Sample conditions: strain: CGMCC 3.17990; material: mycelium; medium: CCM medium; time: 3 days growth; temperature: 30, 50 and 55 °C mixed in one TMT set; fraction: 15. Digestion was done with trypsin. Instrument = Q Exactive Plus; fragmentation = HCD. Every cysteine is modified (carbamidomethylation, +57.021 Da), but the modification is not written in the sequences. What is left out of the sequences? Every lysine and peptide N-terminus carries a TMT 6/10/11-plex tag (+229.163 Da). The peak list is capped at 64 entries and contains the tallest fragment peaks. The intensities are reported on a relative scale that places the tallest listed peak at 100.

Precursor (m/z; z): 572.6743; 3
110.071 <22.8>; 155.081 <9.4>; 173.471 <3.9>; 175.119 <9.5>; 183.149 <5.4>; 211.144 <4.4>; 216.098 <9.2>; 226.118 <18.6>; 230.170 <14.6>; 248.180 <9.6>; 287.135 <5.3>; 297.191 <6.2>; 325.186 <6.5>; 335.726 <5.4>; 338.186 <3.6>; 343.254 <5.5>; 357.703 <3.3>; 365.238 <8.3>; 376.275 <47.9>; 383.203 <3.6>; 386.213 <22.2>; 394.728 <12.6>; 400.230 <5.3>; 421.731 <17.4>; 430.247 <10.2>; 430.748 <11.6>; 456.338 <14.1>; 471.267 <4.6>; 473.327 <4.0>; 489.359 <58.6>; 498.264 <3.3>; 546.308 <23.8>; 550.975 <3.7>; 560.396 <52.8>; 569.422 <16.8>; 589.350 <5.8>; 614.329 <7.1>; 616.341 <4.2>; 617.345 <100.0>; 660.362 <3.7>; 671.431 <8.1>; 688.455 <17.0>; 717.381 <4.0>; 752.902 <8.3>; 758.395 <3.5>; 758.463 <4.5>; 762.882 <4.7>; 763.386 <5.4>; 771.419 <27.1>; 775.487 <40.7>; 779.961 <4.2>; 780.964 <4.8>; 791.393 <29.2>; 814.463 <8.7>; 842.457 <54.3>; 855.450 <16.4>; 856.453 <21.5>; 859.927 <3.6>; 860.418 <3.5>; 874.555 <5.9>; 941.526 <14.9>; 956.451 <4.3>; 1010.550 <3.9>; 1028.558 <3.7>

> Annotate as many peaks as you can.
internal PG	155.081
internal SQ	216.098
internal APG	226.118
whole tag	230.170
internal SQA	287.135
internal PGAV	325.186
y1	376.275
y2	489.359
b4	546.308
y3	560.396
a5	589.350
b5	617.345
y4-NH3	671.431
y4	688.455
y5-NH3	758.463
b7	771.419
y5	775.487
a8	814.463
b8	842.457
y6	874.555
b9	941.526
b10-H2O	1010.550
b10	1028.558

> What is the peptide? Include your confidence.
ASSAAPGAVSQALK (secure)

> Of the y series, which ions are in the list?
y1, y2, y3, y4, y5 and y6.

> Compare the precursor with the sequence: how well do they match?
The computed m/z is 572.6734; the error is therefore +1.6 ppm.

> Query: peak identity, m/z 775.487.
The signal at m/z 775.487 is annotated y5: the last 5 residues (SQALK), charge 1+.

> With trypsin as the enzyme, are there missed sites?
Count: 0.